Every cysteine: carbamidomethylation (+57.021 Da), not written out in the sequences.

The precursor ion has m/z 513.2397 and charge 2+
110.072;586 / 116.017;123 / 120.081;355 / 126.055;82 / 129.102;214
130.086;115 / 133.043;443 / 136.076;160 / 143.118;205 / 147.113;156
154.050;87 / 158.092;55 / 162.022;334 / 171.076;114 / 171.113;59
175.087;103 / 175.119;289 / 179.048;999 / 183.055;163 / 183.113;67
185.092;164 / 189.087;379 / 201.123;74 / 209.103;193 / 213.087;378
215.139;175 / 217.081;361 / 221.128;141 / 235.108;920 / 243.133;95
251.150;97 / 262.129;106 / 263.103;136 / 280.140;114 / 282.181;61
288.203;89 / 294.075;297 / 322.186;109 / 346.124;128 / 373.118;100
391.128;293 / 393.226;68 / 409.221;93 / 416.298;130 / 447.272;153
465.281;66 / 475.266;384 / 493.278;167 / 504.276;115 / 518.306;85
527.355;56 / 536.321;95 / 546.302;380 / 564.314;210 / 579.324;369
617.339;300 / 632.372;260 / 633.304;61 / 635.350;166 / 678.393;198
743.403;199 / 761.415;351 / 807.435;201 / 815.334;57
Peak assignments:
y1: 179.048
Imm-H: 110.072
Imm-C(cam): 133.043
b4-H2O: 475.266
b5-H2O: 546.302
b6-H2O: 617.339
y2: 294.075
y3: 391.128
b5: 564.314
a2: 215.139
b4: 493.278
b6: 635.350
int. HAA: 280.140
int. LHA: 322.186
y3-H2O: 373.118
b2: 243.133
a5: 536.321
int. LHAA: 393.226
a4: 465.281
Peptide call: ELLHAAPDC 99%
Modified residues: only the fixed ones | Molecular formula: C43H68N12O15S | Precursor mass error: +0.1 ppm | Explained intensity: 38% | Cleavages seen: 6 of 8 | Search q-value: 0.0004 | From protein: Phospholipase ABHD3 (LOC118278286, A0A2H1WGG5) | Position in protein: 386-394

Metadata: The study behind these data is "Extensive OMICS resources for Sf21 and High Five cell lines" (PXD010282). The study's record names Spodoptera frugiperda and Trichoplusia ni. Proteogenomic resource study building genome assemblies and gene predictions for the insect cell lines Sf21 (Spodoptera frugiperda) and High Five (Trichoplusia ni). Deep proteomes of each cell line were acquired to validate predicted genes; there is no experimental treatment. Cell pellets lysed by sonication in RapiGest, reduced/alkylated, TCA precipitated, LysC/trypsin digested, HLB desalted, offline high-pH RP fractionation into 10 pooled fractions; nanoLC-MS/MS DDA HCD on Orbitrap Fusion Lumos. Experimental condition: strain: Sf21; material: cells; extract: tryptic peptides, high pH reversed-phase prefractionated; method: MaxQuant Andromeda peak list, HCD FTMS. Protein digestion was performed with trypsin. Multiply charged fragments may be listed at their singly charged m/z, since the data were charge-deconvoluted.